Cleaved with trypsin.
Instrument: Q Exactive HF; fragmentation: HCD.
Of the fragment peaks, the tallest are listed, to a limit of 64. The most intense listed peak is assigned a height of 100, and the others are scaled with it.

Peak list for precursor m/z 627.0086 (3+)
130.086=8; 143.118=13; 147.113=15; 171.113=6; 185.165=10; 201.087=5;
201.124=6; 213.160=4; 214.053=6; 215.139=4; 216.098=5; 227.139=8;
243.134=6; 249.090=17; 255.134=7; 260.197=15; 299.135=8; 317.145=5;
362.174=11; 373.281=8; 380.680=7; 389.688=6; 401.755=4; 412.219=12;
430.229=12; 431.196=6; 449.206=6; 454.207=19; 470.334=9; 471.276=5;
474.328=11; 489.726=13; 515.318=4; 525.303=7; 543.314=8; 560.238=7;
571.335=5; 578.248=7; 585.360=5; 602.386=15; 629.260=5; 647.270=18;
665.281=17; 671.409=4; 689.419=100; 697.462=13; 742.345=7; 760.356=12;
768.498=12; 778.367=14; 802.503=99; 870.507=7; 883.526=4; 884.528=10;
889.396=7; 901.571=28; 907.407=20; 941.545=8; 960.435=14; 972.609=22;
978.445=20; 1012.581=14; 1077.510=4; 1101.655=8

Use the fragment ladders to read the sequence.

Precursor: m/z 627.0086; charge: 3+; neutral mass: 1878.004 Da.

Reading the y ions from the C-terminus, with water plus a proton (19.018) as the start:
y1 147.113: +128.095 = K
y2 260.197: +113.084 = L/I
y3 373.281: +113.084 = L/I
y4 474.328: +101.047 = T
y5 602.386: +128.058 = Q
y6 689.419: +87.033 = S
y7 802.503: +113.084 = L/I
y8 901.571: +99.068 = V
y9 972.609: +71.038 = A
y10 1101.655: +129.046 = E
The gap from the last y ion to the whole peptide (MH+) is 777.36, which corresponds to a gap that this step does not resolve

b-ion series, N-terminus onward, starting at 1.007 (a proton):
b2 249.090: +248.083 = a gap that could be M(+15.99) + T
b3 362.174: +113.084 = L/I
b4 449.206: +87.032 = S
b5 578.248: +129.042 = E
b6 665.281: +87.033 = S
b7 778.367: +113.086 = L/I
b8 907.407: +129.040 = E
b9 978.445: +71.038 = A
b10 1077.510: +99.065 = V

Result: {248.083}LSESLEAVLSQTLLK, incomplete where a mass is shown. L is written for L/I.

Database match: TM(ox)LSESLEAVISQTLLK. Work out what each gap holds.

The gap of 248.083 is TM(ox), calculated 248.083.
The peptide's calculated mass is 1878.002 Da.

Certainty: 0.99
Identified fragments:
y6	689.419
y7	802.503
y8	901.571
y9	972.609
b8	907.407
b9	978.445
b6-H2O	647.270
b6	665.281
b2	249.090
y1	147.113
y5	602.386
y2	260.197
b7	778.367
b9-H2O	960.435
internal AV-CO	143.118
b7-H2O	760.356
internal ISQT	430.229
b3	362.174
y4	474.328
internal VI-CO	185.165
y10	1101.655
y3	373.281
y1-NH3	130.086
internal SQT-H2O	299.135
b5	578.248
b8-H2O	889.396
b5-H2O	560.238
b4-H2O	431.196
internal LS	201.124
internal LE	243.134
internal AV	171.113
b4	449.206
y5-NH3	585.360
internal SQT	317.145
internal EA	201.087
internal SQ	216.098
b10	1077.510
y7(2+)	401.755
internal TL	215.139
y6-H2O	671.409
internal VI	213.160